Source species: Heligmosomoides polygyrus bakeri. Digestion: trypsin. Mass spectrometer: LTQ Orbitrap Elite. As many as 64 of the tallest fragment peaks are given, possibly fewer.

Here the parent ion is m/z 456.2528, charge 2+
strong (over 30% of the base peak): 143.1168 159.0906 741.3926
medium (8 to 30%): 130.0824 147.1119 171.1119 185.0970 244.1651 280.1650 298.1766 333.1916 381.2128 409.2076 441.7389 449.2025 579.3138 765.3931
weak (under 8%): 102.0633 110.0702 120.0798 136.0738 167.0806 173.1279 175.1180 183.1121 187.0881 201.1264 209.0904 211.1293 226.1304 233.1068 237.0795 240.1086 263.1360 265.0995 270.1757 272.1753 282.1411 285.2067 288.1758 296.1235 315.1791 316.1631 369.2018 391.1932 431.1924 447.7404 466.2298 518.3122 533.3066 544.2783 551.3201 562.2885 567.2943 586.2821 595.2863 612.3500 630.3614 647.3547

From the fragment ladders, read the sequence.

The precursor is at m/z 456.2528, its charge is 2+, and its neutral mass is 910.491 Da.

y series (read from the C-terminus; start 19.018, water plus a proton):
y1 147.1119: +128.0941 = K
y2 333.1916: +186.0797 = W
y4 533.3066: +200.1150 = a gap that could be L/I + S, or T + V
y5 630.3614: +97.0548 = P
y6 741.3926: +111.0312 = E(-18.01)
From: last y ion; to: whole peptide (MH+); difference: 170.11 = a gap that could be A + V, or G + L/I

The b ladder begins at 1.007 (a proton) and is read from the N-terminus:
b2 171.1119: +170.1046 = a gap that could be A + V, or G + L/I
b3 282.1411: +111.0292 = E(-18.01)
b5 466.2298: +184.0887 = a gap that could be P + S
b6 579.3138: +113.0840 = L/I
b7 765.3931: +186.0793 = W
From: last b ion; to: whole peptide (MH+ - H2O); difference: 128.09 = K

Between the cleavages of b 466.2298 and y 533.3066, by the precursor mass: 87.03 = S

These steps get as far as <gap 170.1046>E[Dehydrated]PSLWK, leaving the gaps open. L stands for leucine or isoleucine, which have the same mass.

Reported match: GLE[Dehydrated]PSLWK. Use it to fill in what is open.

170.1046 = GL (calculated 170.106)
Peptide mass: 910.491 Da (calculated).

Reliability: 90%
Explained peaks:
m/z 147.11: y1
m/z 333.19: y2
m/z 533.31: y4
m/z 630.36: y5
m/z 741.39: y6
m/z 171.11: b2
m/z 282.14: b3
m/z 466.23: b5
m/z 579.31: b6
m/z 765.39: b7
m/z 315.18: y2-H2O
m/z 316.16: y2-NH3
m/z 612.35: y5-H2O
m/z 143.12: a2
m/z 551.32: a6
m/z 447.74: prec-NH3^2+
m/z 209.09: internal-E[Dehydrated]P
m/z 280.17: internal-PSL-H2O
m/z 296.12: internal-E[Dehydrated]PS
m/z 298.18: internal-PSL
m/z 409.21: internal-LE[Dehydrated]PS
m/z 159.09: Imm-W